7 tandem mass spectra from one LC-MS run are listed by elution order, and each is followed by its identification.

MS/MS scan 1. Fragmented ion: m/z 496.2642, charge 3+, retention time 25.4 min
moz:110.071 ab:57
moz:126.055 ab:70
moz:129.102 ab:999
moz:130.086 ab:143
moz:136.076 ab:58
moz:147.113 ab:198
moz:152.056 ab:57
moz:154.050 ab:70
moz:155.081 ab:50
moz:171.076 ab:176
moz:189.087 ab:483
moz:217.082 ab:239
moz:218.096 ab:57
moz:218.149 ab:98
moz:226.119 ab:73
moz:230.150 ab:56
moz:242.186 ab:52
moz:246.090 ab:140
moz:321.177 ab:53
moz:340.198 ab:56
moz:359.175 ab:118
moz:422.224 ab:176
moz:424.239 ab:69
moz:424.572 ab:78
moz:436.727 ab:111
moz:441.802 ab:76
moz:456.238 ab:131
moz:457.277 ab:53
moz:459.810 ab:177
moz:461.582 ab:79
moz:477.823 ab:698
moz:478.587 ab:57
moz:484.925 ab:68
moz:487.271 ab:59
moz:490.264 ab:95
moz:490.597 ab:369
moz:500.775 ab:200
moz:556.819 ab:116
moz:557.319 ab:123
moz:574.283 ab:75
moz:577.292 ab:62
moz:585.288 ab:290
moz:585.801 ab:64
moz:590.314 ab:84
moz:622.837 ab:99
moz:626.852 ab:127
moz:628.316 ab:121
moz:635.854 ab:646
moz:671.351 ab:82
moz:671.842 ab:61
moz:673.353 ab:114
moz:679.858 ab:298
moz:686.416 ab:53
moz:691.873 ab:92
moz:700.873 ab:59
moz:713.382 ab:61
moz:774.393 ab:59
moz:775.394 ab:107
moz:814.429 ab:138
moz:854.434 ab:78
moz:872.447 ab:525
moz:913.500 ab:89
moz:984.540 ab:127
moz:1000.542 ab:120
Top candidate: SEGTKAVTKYTSSK
How sure: secure
Other possibilities: none found
Annotation: 129.102 -> y1-18 | 130.086 -> y1-17 | 136.076 -> imm Y | 147.113 -> y1 | 189.087 -> a2 | 217.082 -> b2 | 321.177 -> y3 | 422.224 -> y4 | 424.239 -> y12^3+ | 424.572 -> y12^3+ isotope | 490.264 -> p-18^3+ | 556.819 -> y10^2+ | 557.319 -> y10^2+ isotope | 574.283 -> b6 | 585.288 -> y5 | 626.852 -> y12-18^2+ | 635.854 -> y12^2+ | 673.353 -> b7 | 713.382 -> y6 | 774.393 -> b8 | 814.429 -> y7 | 913.500 -> y8 | 984.540 -> y9

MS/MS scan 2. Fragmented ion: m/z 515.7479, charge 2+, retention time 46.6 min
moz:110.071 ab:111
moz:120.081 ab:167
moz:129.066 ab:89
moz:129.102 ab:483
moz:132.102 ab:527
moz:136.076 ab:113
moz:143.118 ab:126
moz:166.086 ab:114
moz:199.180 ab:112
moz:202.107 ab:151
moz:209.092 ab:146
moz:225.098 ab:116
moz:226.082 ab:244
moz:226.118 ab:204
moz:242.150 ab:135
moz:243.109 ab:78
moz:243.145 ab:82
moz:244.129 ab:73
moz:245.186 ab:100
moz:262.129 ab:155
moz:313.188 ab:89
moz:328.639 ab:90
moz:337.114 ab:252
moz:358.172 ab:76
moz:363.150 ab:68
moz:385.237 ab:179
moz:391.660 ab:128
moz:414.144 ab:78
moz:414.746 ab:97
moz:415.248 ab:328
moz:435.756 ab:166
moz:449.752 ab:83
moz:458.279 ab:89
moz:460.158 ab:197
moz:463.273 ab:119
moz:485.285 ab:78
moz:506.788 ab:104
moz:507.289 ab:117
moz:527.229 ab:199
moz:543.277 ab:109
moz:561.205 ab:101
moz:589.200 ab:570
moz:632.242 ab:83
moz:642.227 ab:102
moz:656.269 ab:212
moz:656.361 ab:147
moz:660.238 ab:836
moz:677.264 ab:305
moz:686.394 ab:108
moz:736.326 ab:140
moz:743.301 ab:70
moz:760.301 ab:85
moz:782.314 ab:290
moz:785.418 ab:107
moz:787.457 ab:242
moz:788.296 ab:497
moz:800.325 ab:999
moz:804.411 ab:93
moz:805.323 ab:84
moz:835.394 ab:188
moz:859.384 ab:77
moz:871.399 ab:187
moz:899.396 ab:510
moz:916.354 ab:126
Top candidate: HEM[Oxidation]IESGVI
How sure: secure
Other possibilities: none found
Annotation: 110.071 -> imm H | 132.102 -> y1 | 226.118 -> int. SGV-18 | 244.129 -> int. SGV | 328.639 -> b5^2+ | 363.150 -> b6-18^2+ | 391.660 -> b7-18^2+ | 414.144 -> b3 | 527.229 -> b4 | 656.269 -> b5 | 736.326 -> b7-64 | 743.301 -> b6 | 782.314 -> b7-18 | 800.325 -> b7 | 835.394 -> b8-64 | 871.399 -> a8 | 899.396 -> b8

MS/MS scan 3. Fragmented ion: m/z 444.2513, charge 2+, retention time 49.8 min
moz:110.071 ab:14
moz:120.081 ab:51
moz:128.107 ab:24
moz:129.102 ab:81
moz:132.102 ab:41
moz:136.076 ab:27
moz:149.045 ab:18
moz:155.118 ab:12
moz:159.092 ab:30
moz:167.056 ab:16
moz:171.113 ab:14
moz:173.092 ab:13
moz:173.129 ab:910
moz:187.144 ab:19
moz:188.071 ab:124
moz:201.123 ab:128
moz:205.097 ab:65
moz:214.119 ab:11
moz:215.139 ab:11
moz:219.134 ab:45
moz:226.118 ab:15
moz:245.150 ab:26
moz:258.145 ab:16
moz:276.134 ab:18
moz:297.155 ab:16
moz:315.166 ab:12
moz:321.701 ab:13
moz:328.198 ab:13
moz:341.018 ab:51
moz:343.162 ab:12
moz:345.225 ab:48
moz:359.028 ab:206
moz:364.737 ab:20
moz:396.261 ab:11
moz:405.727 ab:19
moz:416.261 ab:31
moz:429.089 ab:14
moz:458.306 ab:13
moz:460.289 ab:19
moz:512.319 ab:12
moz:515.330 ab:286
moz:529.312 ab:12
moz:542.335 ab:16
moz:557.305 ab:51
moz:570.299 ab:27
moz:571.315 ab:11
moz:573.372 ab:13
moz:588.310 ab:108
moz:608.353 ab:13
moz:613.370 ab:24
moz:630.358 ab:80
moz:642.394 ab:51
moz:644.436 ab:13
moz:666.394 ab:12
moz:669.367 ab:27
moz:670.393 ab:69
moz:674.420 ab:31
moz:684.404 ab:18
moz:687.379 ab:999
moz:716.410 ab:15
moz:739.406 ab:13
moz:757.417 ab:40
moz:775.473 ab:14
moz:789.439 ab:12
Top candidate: SIGDGIARV
How sure: secure
Other possibilities: none found
Annotation: 171.113 -> int. IG | 173.129 -> a2 | 201.123 -> b2 | 258.145 -> b3 | 328.198 -> y3-17 | 343.162 -> int. IGDG | 345.225 -> y3 | 458.306 -> y4 | 515.330 -> y5 | 630.358 -> y6 | 669.367 -> y7-18 | 687.379 -> y7

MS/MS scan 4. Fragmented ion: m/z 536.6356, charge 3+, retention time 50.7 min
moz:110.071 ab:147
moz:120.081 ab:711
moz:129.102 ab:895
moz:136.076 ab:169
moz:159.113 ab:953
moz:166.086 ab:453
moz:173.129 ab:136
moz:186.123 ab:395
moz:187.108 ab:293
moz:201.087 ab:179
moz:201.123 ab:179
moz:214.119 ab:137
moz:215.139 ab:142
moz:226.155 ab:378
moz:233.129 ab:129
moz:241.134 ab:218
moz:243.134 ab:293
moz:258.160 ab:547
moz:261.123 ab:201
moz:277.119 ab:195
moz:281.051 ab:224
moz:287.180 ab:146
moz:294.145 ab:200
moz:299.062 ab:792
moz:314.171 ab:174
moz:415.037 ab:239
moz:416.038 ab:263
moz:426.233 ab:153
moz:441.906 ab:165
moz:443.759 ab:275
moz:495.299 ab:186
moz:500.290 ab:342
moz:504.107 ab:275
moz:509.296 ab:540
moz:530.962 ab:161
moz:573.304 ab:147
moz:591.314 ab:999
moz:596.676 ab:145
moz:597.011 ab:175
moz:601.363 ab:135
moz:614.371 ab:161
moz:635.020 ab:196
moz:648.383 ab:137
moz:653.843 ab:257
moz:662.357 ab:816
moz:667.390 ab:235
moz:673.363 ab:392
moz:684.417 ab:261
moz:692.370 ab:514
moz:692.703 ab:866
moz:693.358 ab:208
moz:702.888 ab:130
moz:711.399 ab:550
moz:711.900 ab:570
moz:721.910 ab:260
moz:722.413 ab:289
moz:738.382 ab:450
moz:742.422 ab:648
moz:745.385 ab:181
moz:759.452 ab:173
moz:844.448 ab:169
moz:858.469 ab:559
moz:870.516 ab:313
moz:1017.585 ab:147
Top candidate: SVARLSQKFPKAEF
How sure: probable
Other possibilities: none found
Annotation: 120.081 -> imm F | 159.113 -> a2 | 166.086 -> y1 | 187.108 -> b2 | 277.119 -> y2-18 | 426.233 -> int. PKAE | 500.290 -> b9-18^2+ | 509.296 -> b9^2+ | 530.962 -> p-17^3+ | 573.304 -> y5-18 | 591.314 -> y5 | 648.383 -> b12-18^2+ | 702.888 -> y12-17^2+ | 711.399 -> y12^2+ | 711.900 -> y12^2+ isotope | 721.910 -> b13^2+ | 722.413 -> b13^2+ isotope | 738.382 -> y6 | 742.422 -> b7 | 870.516 -> b8 | 1017.585 -> b9

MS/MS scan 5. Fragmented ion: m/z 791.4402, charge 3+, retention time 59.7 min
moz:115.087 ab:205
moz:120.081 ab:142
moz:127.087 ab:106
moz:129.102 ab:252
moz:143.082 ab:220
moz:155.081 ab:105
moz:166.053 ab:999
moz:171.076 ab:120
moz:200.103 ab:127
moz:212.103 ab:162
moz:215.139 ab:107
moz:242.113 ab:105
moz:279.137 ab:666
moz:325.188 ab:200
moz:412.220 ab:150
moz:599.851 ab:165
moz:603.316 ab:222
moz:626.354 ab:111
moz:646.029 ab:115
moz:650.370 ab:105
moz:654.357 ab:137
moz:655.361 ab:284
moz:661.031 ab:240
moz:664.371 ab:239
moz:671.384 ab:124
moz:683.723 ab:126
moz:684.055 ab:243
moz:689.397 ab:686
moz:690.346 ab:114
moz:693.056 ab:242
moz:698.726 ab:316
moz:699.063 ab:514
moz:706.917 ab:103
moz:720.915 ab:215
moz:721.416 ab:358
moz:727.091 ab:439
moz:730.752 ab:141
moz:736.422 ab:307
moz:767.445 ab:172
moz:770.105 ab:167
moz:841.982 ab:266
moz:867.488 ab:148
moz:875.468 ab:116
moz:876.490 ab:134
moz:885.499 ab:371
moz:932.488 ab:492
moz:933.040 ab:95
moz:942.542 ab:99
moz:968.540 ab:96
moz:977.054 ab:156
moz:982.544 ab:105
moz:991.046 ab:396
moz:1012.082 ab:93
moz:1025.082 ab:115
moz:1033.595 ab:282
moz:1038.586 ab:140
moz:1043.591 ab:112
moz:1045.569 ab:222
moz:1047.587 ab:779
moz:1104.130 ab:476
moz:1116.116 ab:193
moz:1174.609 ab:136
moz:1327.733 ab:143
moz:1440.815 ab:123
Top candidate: AAGSSNLKRVTLELGGKSPNIIM[Oxidation]
How sure: secure
Other possibilities: none found
Annotation: 115.087 -> a2 | 143.082 -> b2 | 166.053 -> y1 | 200.103 -> b3 | 212.103 -> int. PN | 215.139 -> y2-64 | 279.137 -> y2 | 325.188 -> int. PNI | 412.220 -> int. SPNI | 599.851 -> b12^2+ | 603.316 -> y5 | 626.354 -> y6-64 | 655.361 -> b13-18^2+ | 664.371 -> b13^2+ | 690.346 -> y6 | 720.915 -> b14^2+ | 721.416 -> b14^2+ isotope | 770.105 -> p-64^3+ | 841.982 -> b17^2+ | 867.488 -> b9-18 | 875.468 -> y8 | 876.490 -> b18-18^2+ | 885.499 -> b9 | 932.488 -> y9 | 991.046 -> b20^2+ | 1038.586 -> b21-18^2+ | 1043.591 -> y19^2+ | 1045.569 -> y10 | 1047.587 -> b21^2+ | 1104.130 -> b22^2+ | 1174.609 -> y11 | 1327.733 -> b13 | 1440.815 -> b14

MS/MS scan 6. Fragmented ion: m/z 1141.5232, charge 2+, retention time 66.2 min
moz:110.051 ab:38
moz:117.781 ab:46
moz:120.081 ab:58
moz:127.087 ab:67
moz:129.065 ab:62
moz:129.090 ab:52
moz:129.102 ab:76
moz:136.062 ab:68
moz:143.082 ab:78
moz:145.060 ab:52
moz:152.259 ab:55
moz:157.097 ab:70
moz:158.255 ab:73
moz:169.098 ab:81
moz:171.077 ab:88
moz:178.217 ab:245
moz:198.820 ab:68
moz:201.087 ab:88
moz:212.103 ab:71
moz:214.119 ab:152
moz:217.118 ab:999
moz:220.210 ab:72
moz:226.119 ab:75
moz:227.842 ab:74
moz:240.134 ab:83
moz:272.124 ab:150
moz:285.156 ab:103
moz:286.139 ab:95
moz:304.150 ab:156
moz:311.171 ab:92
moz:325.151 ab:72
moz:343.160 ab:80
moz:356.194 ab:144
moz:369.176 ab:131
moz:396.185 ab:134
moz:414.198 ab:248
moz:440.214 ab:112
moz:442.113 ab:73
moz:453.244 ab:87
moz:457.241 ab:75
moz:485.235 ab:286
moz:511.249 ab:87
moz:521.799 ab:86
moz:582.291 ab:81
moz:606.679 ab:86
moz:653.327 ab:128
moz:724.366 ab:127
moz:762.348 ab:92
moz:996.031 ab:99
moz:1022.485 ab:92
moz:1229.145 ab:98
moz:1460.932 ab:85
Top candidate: AEAAAAPAAASGPNQM[Oxidation]SFTFASPT
How sure: probable
Other possibilities: none found
Annotation: 120.081 -> imm F | 143.082 -> int. AA | 145.060 -> int. SG | 169.098 -> int. AP | 201.087 -> b2 | 212.103 -> int. PN | 214.119 -> int. AAA | 217.118 -> y2 | 240.134 -> int. AAP | 272.124 -> b3 | 285.156 -> int. AAAA | 286.139 -> y3-18 | 304.150 -> y3 | 311.171 -> int. AAAP | 325.151 -> b4-18 | 343.160 -> b4 | 396.185 -> b5-18 | 414.198 -> b5 | 457.241 -> a6 | 485.235 -> b6 | 582.291 -> b7 | 653.327 -> b8 | 724.366 -> b9

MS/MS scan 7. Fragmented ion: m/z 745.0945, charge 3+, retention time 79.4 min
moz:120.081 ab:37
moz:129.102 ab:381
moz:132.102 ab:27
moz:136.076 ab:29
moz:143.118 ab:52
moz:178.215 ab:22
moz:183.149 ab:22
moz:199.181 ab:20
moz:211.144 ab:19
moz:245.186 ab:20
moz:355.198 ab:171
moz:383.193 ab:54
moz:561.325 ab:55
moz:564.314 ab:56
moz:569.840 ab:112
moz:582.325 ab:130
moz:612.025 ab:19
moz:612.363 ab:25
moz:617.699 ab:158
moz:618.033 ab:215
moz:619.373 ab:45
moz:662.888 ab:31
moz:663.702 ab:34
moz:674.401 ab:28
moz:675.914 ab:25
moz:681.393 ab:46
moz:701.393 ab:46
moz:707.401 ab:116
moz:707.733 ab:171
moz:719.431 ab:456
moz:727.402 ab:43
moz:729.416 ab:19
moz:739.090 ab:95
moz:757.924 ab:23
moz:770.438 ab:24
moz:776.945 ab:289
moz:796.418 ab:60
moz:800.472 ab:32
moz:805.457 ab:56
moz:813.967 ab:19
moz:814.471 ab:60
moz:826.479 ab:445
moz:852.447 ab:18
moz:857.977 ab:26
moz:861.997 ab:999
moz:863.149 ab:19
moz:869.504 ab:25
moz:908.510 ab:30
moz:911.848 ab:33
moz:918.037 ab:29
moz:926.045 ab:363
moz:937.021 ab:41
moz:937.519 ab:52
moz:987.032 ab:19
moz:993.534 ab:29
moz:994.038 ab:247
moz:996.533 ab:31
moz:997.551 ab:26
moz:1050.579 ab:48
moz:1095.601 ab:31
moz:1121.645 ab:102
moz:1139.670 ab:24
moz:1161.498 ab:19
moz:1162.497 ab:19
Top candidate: [Gln->pyro-Glu]-QTGIKAVDSLVPIGRGQRELI
How sure: secure
Other possibilities: none found
Annotation: 132.102 -> y1 | 183.149 -> int. PI-28 | 211.144 -> int. PI | 245.186 -> y2 | 355.198 -> a4 | 383.193 -> b4 | 561.325 -> y10-17^2+ | 564.314 -> b6-18 | 569.840 -> y10^2+ | 582.325 -> b6 | 619.373 -> y11^2+ | 674.401 -> y19^3+ | 675.914 -> y12^2+ | 681.393 -> b7 | 719.431 -> y13^2+ | 739.090 -> p-18^3+ | 776.945 -> y14^2+ | 796.418 -> b8 | 826.479 -> y15^2+ | 861.997 -> y16^2+ | 926.045 -> y17^2+ | 996.533 -> b10 | 1095.601 -> b11 | 1121.645 -> y10-17

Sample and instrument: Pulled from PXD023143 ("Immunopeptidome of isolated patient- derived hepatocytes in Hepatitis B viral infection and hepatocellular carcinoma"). Origin (species): Homo sapiens. The study maps HLA class I peptides presented by primary hepatocytes isolated from liver tissue of patients with HBV infection and/or hepatocellular carcinoma, to find HBV-derived and tumour-associated antigen peptides for immunotherapy. Hepatocytes from tumour-free and tumour tissues were isolated without perfusion, HLA-I complexes were immunoprecipitated, and the eluted peptides were identified by LC-MS/MS. Sample conditions: extract: HLA-I bound peptides (immunoprecipitation). Peptides analyzed as is, no protease digest. Instrument = Orbitrap Fusion Lumos; fragmentation = HCD.